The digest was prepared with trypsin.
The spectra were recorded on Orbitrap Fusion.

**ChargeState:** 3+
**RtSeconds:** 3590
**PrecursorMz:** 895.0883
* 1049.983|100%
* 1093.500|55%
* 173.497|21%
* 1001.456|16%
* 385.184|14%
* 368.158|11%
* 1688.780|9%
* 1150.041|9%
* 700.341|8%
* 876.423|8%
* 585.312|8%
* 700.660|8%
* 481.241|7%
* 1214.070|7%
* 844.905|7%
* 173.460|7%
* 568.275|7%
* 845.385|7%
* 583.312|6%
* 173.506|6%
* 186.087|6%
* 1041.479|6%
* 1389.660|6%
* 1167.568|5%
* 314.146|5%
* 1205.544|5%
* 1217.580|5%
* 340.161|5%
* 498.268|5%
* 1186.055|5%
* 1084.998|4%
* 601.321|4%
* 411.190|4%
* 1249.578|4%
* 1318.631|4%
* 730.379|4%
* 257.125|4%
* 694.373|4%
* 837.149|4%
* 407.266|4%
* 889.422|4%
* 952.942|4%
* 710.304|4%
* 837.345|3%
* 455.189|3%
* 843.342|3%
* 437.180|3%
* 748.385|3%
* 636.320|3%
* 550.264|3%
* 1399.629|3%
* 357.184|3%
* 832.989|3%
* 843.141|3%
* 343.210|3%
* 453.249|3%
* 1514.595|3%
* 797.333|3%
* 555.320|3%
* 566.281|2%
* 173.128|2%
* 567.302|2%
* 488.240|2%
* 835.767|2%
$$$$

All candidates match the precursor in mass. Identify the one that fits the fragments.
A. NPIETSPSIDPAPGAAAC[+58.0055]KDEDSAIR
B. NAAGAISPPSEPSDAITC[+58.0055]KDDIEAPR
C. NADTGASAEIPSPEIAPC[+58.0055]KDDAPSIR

B = NAAGAISPPSEPSDAITC[+58.0055]KDDIEAPR.

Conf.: almost certain, 99%
Matched peaks:
m/z 186.087: b2
m/z 257.125: b3
m/z 314.146: b4
m/z 343.210: y3
m/z 368.158: b5-NH3
m/z 385.184: b5
m/z 411.190: internal PPSE
m/z 481.241: b6-NH3
m/z 498.268: b6
m/z 568.275: b7-NH3
m/z 1001.456: y18++
m/z 1041.479: y19-NH3++
m/z 1093.500: y20++
m/z 1150.041: y21++
m/z 1205.544: y10
m/z 1214.070: y23++
m/z 1318.631: y11
m/z 1389.660: y12
m/z 1688.780: y15